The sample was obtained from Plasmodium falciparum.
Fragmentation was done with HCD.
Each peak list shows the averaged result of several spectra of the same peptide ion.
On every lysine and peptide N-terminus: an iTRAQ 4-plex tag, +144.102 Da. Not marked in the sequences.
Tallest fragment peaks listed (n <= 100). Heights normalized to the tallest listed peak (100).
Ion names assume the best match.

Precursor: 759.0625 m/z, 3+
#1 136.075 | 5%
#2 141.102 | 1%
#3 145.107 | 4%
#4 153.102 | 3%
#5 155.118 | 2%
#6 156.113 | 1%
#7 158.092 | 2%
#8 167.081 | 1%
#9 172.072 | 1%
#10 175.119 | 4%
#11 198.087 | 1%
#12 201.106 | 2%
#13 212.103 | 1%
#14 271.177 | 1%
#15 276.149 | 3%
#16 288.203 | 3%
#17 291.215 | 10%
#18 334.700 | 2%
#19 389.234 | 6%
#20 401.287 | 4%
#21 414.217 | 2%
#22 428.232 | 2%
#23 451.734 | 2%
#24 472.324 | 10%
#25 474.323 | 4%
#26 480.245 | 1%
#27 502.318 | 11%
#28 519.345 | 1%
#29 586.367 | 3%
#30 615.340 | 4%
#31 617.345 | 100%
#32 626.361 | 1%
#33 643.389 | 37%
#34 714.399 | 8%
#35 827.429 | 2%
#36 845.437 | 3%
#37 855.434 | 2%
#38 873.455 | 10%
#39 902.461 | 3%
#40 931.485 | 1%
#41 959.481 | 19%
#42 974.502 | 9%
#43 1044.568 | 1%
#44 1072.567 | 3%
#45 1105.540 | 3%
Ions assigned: 175.119 [y(1) +R]; 288.203 [y(2) +L]; 401.287 [y(3) +I]; 472.324 [y(4) +A]; 586.367 [y(5) +N]; 643.389 [y(6) +G]; 276.149 [b(1) +M]; 389.234 [b(2) +L]; 502.318 [b(3) +L]; 617.345 [b(4) +D]; 714.399 [b(5) +P]; 845.437 [b(6) +M]; 902.461 [b(7) +G]; 959.481 [b(8) +G]; 1072.567 [b(9) +I]; 158.092 [y(1)-NH3]; 271.177 [y(2)-NH3]; 626.361 [y(6)-NH3]; 855.434 [y(8)-NH3]; 827.429 [b(6)-H2O]; 474.323 [a(3)]; 931.485 [a(8)]; 1044.568 [a(9)]; 172.072 [int GN]; 145.107 [cleaved tag]
Putative IDs:
  MLLDPMGGIVMTNDGNAILR (near certain)
Mods: only the fixed ones; Formula: C94[13C]3H167N26[15N]O29S3; Intensity explained: 79%; Residues whose order the peaks leave open: V10-D14